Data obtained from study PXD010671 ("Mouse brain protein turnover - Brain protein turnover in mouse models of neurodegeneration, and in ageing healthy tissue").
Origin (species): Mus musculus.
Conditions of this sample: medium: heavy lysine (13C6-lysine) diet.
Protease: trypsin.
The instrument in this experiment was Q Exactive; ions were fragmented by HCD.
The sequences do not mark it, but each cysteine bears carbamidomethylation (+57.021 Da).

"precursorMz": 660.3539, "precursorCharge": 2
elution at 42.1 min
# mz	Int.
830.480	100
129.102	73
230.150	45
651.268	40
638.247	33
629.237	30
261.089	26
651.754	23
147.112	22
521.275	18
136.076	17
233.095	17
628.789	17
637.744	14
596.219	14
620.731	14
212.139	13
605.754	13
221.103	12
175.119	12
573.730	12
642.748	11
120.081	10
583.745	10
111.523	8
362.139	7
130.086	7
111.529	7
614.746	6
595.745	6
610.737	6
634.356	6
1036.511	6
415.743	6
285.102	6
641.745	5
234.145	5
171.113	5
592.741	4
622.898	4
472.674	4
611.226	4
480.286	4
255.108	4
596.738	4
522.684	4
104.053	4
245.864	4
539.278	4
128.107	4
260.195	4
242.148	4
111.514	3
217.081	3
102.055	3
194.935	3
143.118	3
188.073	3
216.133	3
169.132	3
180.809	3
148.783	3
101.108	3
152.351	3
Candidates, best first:
#1 METKPVITCLK (confidence 0.99)
PTMs: only the fixed ones; Formula: C57H102N14O17S2; Bond coverage: 7 of 10; From protein: Tetraspanin-7 (Tspan7, Q62283); Taxon: Mus musculus; Order not fixed by the main ion series: M1-E2, P5-V6, T8-C9
Peak annotations:
mz,ion
101.108,imm K
102.055,imm E
104.053,imm M
129.102,y1-H2O
130.086,y1-NH3
147.112,y1
233.095,a2
260.195,y2
261.089,b2
362.139,b3
415.743,y7^2
521.275,y4
634.356,y5
830.480,y7